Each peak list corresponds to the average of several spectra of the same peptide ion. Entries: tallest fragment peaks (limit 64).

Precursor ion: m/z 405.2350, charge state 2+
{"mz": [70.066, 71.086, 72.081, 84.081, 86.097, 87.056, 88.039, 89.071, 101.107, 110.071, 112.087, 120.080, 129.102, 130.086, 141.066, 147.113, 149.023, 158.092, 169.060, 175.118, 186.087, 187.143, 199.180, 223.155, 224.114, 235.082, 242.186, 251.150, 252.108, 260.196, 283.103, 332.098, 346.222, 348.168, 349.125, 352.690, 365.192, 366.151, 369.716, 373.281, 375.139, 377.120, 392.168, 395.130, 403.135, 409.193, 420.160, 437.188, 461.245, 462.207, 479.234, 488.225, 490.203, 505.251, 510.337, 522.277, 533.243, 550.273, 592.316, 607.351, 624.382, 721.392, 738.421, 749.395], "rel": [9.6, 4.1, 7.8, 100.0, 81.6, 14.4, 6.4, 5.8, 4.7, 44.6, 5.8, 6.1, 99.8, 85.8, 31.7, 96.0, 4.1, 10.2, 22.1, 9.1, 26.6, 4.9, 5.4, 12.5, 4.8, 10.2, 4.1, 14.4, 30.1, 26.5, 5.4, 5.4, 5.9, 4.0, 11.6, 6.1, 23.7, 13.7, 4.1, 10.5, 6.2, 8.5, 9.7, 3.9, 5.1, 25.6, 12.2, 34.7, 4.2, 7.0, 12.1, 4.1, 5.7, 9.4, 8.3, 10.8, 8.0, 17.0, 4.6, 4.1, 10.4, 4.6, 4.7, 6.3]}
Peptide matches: {"ANNHILK": "near certain"}
Mods: none; Protein's organism: Mus musculus; Residues the ladder does not order: none
Interpreted peaks: 84.081 (immonium K-NH3) | 86.097 (immonium L/I) | 87.056 (immonium N) | 101.107 (immonium K) | 110.071 (immonium H) | 129.102 (y1-H2O) | 130.086 (y1-NH3) | 147.113 (y1) | 158.092 (a2) | 169.060 (b2-NH3) | 186.087 (b2) | 223.155 (int. HI-CO) | 224.114 (int. NH-CO) | 242.186 (y2-H2O) | 251.150 (int. HI) | 252.108 (int. NH) | 260.196 (y2) | 283.103 (b3-NH3) | 365.192 (int. NHI) | 366.151 (int. NNH) | 369.716 (y6 2+) | 373.281 (y3) | 409.193 (a4) | 420.160 (b4-NH3) | 437.188 (b4) | 479.234 (int. NNHI) | 510.337 (y4) | 522.277 (a5) | 533.243 (b5-NH3) | 550.273 (b5) | 607.351 (y5-NH3) | 624.382 (y5) | 721.392 (y6-NH3) | 738.421 (y6)

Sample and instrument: The sample under study is from Mus musculus. Fragmentation type: HCD.